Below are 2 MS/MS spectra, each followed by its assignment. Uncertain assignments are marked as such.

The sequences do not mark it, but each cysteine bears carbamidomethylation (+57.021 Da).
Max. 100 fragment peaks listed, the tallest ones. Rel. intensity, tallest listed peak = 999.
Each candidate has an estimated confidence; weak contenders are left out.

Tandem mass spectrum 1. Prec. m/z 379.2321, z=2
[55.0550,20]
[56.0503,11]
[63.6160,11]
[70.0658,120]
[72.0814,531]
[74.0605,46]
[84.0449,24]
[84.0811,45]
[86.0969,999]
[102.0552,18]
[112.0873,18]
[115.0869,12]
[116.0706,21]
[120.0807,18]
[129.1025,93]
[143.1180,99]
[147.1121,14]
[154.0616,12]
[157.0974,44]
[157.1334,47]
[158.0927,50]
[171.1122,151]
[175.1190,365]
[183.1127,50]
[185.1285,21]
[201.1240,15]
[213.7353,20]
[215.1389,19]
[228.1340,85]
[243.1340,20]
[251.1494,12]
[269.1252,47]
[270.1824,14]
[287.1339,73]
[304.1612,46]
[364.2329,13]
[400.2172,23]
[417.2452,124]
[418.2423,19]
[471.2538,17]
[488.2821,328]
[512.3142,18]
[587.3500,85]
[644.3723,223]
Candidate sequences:
- IGVAIER	50%
- LGVALER	50%
The sequence fits with Ile and with Leu.
Fragment assignments (first sequence): immonium V 72.0814 | immonium E-H2O 84.0449 | immonium L/I 86.0969 | immonium E 102.0552 | immonium R-NH3 112.0873 | int. GV-CO 129.1025 | a2 143.1180 | int. GV 157.0974 | int. AI-CO 157.1334 | y1-NH3 158.0927 | b2 171.1122 | y1 175.1190 | int. AI 185.1285 | int. IE-CO 215.1389 | int. GVA 228.1340 | int. IE 243.1340 | b3 270.1824 | y2-NH3 287.1339 | y2 304.1612 | y3-NH3 400.2172 | y3 417.2452 | y4-NH3 471.2538 | y4 488.2821 | y5 587.3500 | y6 644.3723

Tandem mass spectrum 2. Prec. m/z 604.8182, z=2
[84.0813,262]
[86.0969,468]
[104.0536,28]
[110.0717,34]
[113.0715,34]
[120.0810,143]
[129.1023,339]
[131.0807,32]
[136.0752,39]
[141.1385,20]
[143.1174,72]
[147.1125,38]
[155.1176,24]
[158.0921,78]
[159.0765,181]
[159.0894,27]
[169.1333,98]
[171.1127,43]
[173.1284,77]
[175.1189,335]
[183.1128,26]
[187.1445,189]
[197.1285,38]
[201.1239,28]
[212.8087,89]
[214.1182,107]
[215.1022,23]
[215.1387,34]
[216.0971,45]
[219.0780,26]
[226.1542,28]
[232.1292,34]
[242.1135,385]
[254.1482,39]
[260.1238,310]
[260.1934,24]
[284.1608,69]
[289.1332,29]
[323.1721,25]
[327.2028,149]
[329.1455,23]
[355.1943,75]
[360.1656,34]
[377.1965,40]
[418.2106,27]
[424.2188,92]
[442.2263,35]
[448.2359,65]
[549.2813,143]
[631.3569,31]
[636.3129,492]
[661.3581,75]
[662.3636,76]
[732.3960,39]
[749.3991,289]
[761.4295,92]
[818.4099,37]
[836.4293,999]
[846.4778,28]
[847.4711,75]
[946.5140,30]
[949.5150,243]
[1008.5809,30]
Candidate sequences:
- TGTLSLSTAAMR	80%
- TGTISLSTAAMR	20%
The sequence fits with Ile and with Leu.
Fragment assignments (first sequence): immonium L/I 86.0969 | immonium M 104.0536 | a2 131.0807 | y1-NH3 158.0921 | b2 159.0765 | int. LS-CO 173.1284 | y1 175.1189 | int. LS-H2O 183.1128 | int. TL-CO 187.1445 | int. TL-H2O 197.1285 | int. LS 201.1239 | int. TL 215.1387 | a3 232.1292 | b3-H2O 242.1135 | b3 260.1238 | y2-NH3 289.1332 | b4-H2O 355.1943 | y3 377.1965 | b5-H2O 442.2263 | y4 448.2359 | y5 549.2813 | y6 636.3129 | y7 749.3991 | y8 836.4293 | y9 949.5150

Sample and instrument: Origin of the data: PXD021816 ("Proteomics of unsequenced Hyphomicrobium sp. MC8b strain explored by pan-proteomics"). The sample was taken from Hyphomicrobium sp. MC8b. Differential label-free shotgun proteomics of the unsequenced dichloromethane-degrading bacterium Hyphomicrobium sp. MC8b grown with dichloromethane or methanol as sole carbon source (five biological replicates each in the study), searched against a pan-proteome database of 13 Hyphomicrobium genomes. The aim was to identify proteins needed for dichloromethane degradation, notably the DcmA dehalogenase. Cell pellets lysed in LDS buffer with bead beating; short SDS-PAGE, single gel band in-gel trypsin digestion; nanoLC C18 90-min gradient on Q Exactive HF, Top20 data-dependent HCD, label-free quantification. The proteins underwent trypsin digestion. Data were collected on Q Exactive HF.